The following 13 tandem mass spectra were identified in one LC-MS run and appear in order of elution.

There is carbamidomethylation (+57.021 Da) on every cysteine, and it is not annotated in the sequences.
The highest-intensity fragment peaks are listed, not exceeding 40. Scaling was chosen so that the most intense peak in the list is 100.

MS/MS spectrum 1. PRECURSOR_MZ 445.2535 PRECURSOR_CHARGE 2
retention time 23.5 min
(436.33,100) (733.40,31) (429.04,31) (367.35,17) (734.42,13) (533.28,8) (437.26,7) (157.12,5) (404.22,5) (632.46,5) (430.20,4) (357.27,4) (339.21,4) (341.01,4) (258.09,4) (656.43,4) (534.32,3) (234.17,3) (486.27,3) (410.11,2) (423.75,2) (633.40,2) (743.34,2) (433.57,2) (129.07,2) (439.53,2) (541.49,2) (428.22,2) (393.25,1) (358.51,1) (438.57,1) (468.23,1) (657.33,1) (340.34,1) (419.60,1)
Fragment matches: {"y2 +SK": 234.17, "y4 +GI": 404.22, "y5 +E": 533.28, "y6 +V": 632.46, "y7 +T": 733.40, "y7++": 367.35, "b2 +GV": 157.12, "b3 +T": 258.09, "b4 +V": 357.27, "b5 +E": 486.27, "b7 +GI": 656.43, "b8 +S": 743.34, "b4-H2O": 339.21, "b5-H2O": 468.23, "precursor-H2O++": 436.33, "y5 13C": 534.32, "y6 13C": 633.40, "b7 13C": 657.33, "y7 13C": 734.42}
ID: GVTVEGISK (confident, 99%)
Matched intensity: 76% | Bonds covered: 6 of 8

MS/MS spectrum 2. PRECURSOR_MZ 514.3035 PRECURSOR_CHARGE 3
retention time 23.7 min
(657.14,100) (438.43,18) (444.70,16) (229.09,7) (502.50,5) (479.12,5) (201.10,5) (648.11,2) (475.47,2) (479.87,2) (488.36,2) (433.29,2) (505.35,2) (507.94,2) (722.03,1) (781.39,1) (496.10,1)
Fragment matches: {"y12++": 657.14, "y12+++": 438.43, "b2 +VE": 229.09, "b7": 781.39, "y12-H2O++": 648.11, "a2": 201.10}
ID: VEPVKEVVEVGTKK (probable, 90%)
Matched intensity: 78% | Bonds covered: 2 of 13

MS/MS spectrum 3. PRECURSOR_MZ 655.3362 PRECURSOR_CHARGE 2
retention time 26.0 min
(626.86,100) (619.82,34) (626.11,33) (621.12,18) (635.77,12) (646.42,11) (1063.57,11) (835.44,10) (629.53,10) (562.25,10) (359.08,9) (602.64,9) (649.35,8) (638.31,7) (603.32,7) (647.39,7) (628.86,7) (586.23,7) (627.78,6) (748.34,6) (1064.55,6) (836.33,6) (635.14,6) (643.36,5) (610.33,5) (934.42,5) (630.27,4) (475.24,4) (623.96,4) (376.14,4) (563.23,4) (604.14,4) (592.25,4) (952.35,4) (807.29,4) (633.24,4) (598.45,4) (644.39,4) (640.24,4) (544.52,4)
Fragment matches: {"y7": 649.35, "y9 +SV": 835.44, "y10 +V": 934.42, "y11 +E": 1063.57, "b3 +FVE": 376.14, "b4 +V": 475.24, "b6-H2O": 643.36, "b5 or y6": 562.25, "precursor-H2O++": 646.42, "y9 13C": 836.33, "y11 13C": 1064.55}
ID: FVEVSVSGAATDK (probable, 90%)
Matched intensity: 19% | Bonds covered: 4 of 12

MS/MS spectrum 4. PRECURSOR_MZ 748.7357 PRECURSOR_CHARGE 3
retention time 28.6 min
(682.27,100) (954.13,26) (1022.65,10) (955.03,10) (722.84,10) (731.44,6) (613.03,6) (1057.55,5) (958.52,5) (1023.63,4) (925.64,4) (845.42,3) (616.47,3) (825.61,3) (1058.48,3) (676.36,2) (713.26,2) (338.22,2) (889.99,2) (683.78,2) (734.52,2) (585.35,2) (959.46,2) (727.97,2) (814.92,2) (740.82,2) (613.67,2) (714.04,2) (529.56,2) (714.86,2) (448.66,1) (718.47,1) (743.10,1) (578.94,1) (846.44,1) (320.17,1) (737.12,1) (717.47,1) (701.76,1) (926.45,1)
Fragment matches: {"y5": 616.47, "y6 +D": 731.44, "y7 +N": 845.42, "y8 +I": 958.52, "y9 +V": 1057.55, "y15++": 825.61, "y16++ +E": 889.99, "y17++ +A": 925.64, "y18++ +G": 954.13, "y19++ +H": 1022.65, "y19+++": 682.27, "b3 +TVH": 338.22, "b12-H2O++": 585.35, "y7 13C": 846.44, "y8 13C": 959.46, "y9 13C": 1058.48}
ID: TVHGAETFASSVVINDEVIKK (confident, 99%)
Matched intensity: 74% | Bonds covered: 10 of 20

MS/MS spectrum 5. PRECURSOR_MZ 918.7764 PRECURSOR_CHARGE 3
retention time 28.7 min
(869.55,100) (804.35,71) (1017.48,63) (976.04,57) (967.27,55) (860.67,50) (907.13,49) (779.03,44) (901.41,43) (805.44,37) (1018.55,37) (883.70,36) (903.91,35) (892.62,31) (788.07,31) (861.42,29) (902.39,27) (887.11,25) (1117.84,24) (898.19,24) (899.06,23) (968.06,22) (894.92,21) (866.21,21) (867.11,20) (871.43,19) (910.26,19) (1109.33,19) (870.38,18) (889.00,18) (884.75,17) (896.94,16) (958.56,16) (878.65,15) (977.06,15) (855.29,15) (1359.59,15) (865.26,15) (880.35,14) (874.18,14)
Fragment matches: {"y8": 804.35, "y10 +VN": 1017.48, "y16++": 855.29, "b12": 1359.59, "b14++ +TN": 788.07, "b15++ +Y": 869.55, "b17++ +VN": 976.04, "b20++ +PSV": 1117.84, "b14-H2O++": 779.03, "y8 13C": 805.44, "y10 13C": 1018.55}
ID: LNISEHSTYEANTNYVNPSVATMAK (probable, 90%)
Matched intensity: 40% | Bonds covered: 6 of 24

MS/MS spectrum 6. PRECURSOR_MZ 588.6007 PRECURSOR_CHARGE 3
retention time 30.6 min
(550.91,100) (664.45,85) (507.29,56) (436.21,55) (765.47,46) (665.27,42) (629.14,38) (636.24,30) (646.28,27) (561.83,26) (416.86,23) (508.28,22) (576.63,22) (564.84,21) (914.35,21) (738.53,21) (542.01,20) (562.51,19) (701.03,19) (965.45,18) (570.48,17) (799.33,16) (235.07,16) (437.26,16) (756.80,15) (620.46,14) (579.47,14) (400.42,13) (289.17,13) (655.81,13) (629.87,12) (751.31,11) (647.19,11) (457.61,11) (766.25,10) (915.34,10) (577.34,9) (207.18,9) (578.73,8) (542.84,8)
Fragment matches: {"y2 +NR": 289.17, "y3 +F": 436.21, "y4 +A": 507.29, "y5 +E": 636.24, "y6 +Y": 799.33, "y7 +D": 914.35, "y9++ +SV": 550.91, "y13++": 701.03, "y14++ +E": 765.47, "b2 +SF": 235.07, "b8": 751.31, "b10 +VD": 965.45, "b11++ +Y": 564.84, "b14++ +EAF": 738.53, "b7-H2O": 646.28, "b9-H2O++": 416.86, "b13-H2O++": 655.81, "a2": 207.18, "b12++ or y11++": 629.14, "b7 or b13++": 664.45, "y3 13C": 437.26, "b7-H2O 13C": 647.19, "y7 13C": 915.34}
ID: SFEGSGVSVDYEAFNR (confident, 99%)
Matched intensity: 70% | Bonds covered: 10 of 15

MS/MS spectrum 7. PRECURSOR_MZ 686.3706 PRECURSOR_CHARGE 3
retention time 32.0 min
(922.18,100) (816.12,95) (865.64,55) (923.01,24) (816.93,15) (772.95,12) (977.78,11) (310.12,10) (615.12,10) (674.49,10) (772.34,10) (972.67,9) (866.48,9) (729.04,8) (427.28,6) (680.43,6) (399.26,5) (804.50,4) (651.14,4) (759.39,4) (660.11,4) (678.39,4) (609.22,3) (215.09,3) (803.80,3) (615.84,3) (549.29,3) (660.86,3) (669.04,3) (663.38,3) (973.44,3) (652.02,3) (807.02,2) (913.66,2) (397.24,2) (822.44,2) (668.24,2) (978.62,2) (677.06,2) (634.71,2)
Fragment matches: {"y13++": 678.39, "y14++ +T": 729.04, "y15++ +S": 772.34, "y16++ +S": 816.12, "y17++ +V": 865.64, "y18++ +L": 922.18, "y18+++": 615.12, "y19++ +T": 972.67, "b2 +LT": 215.09, "b4 +LV": 427.28, "y16-H2O++": 807.02, "b3-H2O": 310.12, "a4": 399.26, "a7": 674.49, "precursor-H2O+++": 680.43}
ID: LTLVSSTSIVEGGAHDVMLK (probable, 90%)
Matched intensity: 72% | Bonds covered: 7 of 19

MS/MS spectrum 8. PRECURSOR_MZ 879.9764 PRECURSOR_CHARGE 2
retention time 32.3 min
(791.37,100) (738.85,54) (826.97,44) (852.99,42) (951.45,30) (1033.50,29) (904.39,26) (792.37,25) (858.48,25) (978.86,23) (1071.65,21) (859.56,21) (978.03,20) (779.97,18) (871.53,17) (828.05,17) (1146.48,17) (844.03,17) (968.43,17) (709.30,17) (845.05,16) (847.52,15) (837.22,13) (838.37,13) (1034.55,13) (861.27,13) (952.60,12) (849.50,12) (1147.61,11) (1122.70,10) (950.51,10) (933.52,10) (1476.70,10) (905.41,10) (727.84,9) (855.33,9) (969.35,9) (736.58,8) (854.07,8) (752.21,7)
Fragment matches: {"y7": 791.37, "y8 +I": 904.39, "y9 +E": 1033.50, "y10 +L": 1146.48, "b8": 855.33, "b9 +I": 968.43, "b8-H2O": 837.22, "b9-H2O": 950.51, "b9-NH3": 951.45, "b7-NH3 or y13++": 709.30, "y7 13C": 792.37, "y8 13C": 905.41, "b9-NH3 13C": 952.60, "b9 13C": 969.35, "y9 13C": 1034.55, "y10 13C": 1147.61}
ID: INNTGLLEIPM(ox)GTTLR (probable, 90%)
Matched intensity: 44% | Bonds covered: 4 of 15

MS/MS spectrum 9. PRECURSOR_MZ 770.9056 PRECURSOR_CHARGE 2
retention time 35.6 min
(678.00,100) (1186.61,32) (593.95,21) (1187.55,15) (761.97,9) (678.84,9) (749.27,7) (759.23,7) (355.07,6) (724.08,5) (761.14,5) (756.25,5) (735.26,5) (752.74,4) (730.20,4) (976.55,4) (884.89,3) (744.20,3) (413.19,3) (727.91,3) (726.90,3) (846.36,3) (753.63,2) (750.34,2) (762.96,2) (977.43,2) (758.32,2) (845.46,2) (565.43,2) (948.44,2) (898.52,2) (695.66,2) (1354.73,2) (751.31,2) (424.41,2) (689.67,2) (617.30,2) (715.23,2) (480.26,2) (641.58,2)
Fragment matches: {"y5": 617.30, "y6 +I": 730.20, "y7 +D": 845.46, "y8 +M": 976.55, "y10 +PI": 1186.61, "y10++": 593.95, "y12++ +PA": 678.00, "b4": 355.07, "precursor-H2O++": 761.97, "y8 13C": 977.43, "y10 13C": 1187.55}
ID: GEPAPIMDIETIVR (probable, 90%)
Matched intensity: 68% | Bonds covered: 6 of 13

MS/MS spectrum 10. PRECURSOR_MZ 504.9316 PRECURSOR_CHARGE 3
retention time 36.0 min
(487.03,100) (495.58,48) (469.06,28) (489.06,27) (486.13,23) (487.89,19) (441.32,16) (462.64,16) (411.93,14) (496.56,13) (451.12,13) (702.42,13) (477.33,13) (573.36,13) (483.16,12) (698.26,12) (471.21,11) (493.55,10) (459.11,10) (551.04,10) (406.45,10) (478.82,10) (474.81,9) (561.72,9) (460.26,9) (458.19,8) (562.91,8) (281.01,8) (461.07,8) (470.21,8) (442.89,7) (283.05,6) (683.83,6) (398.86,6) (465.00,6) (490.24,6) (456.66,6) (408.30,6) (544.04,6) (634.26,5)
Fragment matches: {"y5": 573.36, "y6 +E": 702.42, "y7++ +L": 408.30, "b6": 698.26, "b7++ +L": 406.45, "b12++": 683.83}
ID: NIEPDELEALLEK (probable, 90%)
Matched intensity: 10% | Bonds covered: 4 of 12

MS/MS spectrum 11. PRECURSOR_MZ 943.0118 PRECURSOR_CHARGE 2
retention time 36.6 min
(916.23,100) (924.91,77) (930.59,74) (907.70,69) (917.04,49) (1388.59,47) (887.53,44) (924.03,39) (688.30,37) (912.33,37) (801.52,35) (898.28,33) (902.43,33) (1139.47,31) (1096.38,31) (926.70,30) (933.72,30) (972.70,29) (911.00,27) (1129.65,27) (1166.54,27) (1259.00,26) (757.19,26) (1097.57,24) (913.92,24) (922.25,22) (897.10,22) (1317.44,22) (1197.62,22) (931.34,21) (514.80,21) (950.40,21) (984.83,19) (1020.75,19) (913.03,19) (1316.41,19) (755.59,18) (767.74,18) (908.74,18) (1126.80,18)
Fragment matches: {"y6": 688.30, "y7 +I": 801.52, "y10 +QEA": 1129.65, "b11": 1197.62, "precursor-H2O++": 933.72}
ID: TPVTVEEQEAIILDLSK (probable, 90%)
Matched intensity: 12% | Bonds covered: 3 of 16

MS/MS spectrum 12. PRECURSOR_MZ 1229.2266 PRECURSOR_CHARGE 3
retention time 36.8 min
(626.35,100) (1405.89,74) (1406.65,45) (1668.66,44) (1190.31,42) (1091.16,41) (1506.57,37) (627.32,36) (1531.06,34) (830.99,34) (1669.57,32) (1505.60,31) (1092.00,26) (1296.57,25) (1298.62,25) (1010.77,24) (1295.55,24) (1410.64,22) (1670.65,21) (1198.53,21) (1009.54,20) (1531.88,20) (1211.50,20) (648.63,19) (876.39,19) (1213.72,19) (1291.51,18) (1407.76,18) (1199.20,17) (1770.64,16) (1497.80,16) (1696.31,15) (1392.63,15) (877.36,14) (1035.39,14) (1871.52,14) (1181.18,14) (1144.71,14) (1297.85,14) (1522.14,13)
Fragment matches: {"y6": 626.35, "y11": 1198.53, "y12 +P": 1295.55, "y13 +D": 1410.64, "y14 +S": 1497.80, "y15++ +Y": 830.99, "y18++ +DLE": 1009.54, "y19++ +Y": 1091.16, "y23++": 1297.85, "y25++ +SQ": 1405.89, "b8": 876.39, "b12": 1291.51, "b14 +DV": 1505.60, "b15 +Y": 1668.66, "b27++": 1531.06, "b32++": 1770.64, "y13-H2O": 1392.63, "y31-H2O++": 1696.31, "y6 13C": 627.32, "b15 13C": 1669.57}
ID: M(ox)ESVENAVSQVTDVYDLEYSDPEEGEQPPTALK (probable, 90%)
Matched intensity: 59% | Bonds covered: 12 of 32

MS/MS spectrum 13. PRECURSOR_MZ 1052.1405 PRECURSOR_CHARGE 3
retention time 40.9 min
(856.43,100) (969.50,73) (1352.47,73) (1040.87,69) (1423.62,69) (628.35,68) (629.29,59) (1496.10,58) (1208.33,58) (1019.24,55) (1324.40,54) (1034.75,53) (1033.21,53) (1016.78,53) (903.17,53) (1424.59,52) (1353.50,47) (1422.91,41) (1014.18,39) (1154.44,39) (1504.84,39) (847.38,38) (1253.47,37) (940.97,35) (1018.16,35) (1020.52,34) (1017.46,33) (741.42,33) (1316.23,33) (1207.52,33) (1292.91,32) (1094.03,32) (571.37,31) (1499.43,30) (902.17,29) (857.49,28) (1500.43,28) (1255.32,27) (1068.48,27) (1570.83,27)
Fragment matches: {"y4": 571.37, "y5 +G": 628.35, "y6 +I": 741.42, "y7 +D": 856.43, "y8 +L": 969.50, "y9 +V": 1068.48, "y16++": 902.17, "y18++ +MV": 1017.46, "y20++ +DC": 1154.44, "y23++ +PEI": 1324.40, "b8": 847.38, "b11 +DCM": 1253.47, "b12 +V": 1352.47, "b13 +F": 1499.43, "b14 +A": 1570.83, "b22++": 1207.52, "b24++ +IG": 1292.91, "b27++ +NFY": 1504.84, "b23-H2O++": 1255.32, "y7 13C": 857.49, "b12 13C": 1353.50, "b13 13C": 1500.43}
ID: TYGDAPEIDCMVFANSGEEVLDIGNFYK (probable, 90%)
Matched intensity: 51% | Bonds covered: 14 of 27

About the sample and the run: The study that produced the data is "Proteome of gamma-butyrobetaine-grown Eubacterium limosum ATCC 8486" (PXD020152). The sample originates from Eubacterium limosum. Proteome of Eubacterium limosum grown on gamma-butyrobetaine to identify enzymes for its demethylation. Four biological replicate cultures were analyzed; comparison to lactate-grown cells comes from earlier datasets. Sample conditions: strain: ATCC 8486; genome: CP019962.1; material: cells; treatment: gamma-butyrobetaine as growth substrate; dose: 50 mM; medium: defined anaerobic low salt medium. Protease for the digest: trypsin. The instrument was Orbitrap Fusion. Fragment m/z values are accurate only to about 0.5.